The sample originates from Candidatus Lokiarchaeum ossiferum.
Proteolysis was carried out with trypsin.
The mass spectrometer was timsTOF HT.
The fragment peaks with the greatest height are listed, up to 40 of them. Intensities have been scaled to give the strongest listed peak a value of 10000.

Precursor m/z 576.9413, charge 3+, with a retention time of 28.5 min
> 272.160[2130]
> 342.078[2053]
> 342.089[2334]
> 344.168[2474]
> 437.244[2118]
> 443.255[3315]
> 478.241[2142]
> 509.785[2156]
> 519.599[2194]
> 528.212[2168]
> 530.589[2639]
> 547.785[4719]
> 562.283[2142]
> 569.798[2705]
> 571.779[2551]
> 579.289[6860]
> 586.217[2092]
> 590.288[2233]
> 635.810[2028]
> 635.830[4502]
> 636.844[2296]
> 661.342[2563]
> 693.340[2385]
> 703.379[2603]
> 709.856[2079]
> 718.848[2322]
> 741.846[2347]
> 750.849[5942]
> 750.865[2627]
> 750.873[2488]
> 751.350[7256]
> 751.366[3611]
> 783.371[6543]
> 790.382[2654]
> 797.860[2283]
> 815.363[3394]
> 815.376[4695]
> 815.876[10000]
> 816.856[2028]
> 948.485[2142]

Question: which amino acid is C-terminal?
K, that is, lysine.

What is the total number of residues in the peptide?
Number of residues: 16.

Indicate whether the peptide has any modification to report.
Yes. Reportable: oxidation on M11.

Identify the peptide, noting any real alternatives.
VEDDITTDHIM(+15.99)PAGAK (secure, 99%)

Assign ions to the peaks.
{"443.255": "y5", "478.241": "y9(2+)", "579.289": "y11(2+)", "590.288": "y6", "635.830": "y12(2+)", "661.342": "y13-64(2+)", "693.340": "y13(2+)", "703.379": "y7", "741.846": "y14-18(2+)", "750.849": "y14(2+)", "751.350": "y14(2+) 13C", "783.371": "y15-64(2+)", "815.376": "y15(2+)"}

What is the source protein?
3-isopropylmalate dehydratase large subunit (NEF87_000074, A0ABY6HMI2), residues 507 to 522.

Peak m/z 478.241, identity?
The signal at m/z 478.241 corresponds to y9(2+), namely the last 9 residues (DHIMPAGAK), charge 2+.

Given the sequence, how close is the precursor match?
The calculated m/z comes out at 576.9418, for an error of -0.9 ppm.

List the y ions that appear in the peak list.
y5, y6, y7, y9, y11, y12, y13, y14 and y15.